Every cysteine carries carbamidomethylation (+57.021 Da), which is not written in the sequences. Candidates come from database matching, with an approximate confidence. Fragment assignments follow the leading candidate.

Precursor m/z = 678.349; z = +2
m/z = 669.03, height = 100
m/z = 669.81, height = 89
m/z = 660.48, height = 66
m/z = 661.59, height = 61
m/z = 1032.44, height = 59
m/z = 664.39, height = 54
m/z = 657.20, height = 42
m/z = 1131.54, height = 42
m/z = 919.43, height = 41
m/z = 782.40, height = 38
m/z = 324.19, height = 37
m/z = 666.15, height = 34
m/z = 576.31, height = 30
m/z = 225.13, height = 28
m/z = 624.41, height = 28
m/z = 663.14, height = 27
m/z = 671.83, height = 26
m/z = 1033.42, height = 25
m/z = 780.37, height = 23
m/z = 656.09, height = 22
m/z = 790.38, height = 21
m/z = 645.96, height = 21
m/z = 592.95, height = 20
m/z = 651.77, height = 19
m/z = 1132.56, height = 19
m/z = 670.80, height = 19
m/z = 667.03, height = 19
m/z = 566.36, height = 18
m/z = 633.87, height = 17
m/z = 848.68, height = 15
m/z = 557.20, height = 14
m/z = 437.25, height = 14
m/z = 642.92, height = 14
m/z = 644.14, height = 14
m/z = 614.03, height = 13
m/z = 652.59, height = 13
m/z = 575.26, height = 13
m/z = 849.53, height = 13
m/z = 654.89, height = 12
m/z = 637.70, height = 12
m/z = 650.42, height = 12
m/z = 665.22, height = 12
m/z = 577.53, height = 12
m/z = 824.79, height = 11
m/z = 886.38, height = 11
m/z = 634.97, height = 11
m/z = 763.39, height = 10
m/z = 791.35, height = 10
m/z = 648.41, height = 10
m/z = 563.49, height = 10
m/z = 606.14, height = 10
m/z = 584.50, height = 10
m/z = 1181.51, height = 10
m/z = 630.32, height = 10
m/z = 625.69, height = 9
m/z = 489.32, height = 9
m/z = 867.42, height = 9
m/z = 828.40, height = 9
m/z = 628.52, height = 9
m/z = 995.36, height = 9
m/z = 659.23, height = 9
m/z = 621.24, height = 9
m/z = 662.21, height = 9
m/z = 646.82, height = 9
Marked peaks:
489.32	y4
576.31	y5
790.38	y7
919.43	y8
1032.44	y9
1131.54	y10
225.13	b2
324.19	b3
437.25	b4
780.37	b7
867.42	b8
995.36	b9
1181.51	b11
566.36	b5 or y10(2+)
669.03	prec-H2O(2+)
791.35	y7 13C
1033.42	y9 13C
1132.56	y10 13C
Proposed sequence: SHVLEDVSQSVR (firm)
Mods: none | Formula: C56H94N18O21 | Bond coverage: 8 of 11 | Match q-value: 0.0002 | Source protein: Synemin (SYNM, A0A9L0S1K2)

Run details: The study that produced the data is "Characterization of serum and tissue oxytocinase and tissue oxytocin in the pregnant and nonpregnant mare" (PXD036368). Species: Equus caballus. Cleavage enzyme: trypsin. Data were collected on Orbitrap Fusion. The fragment scans are low resolution (about ±0.5 m/z).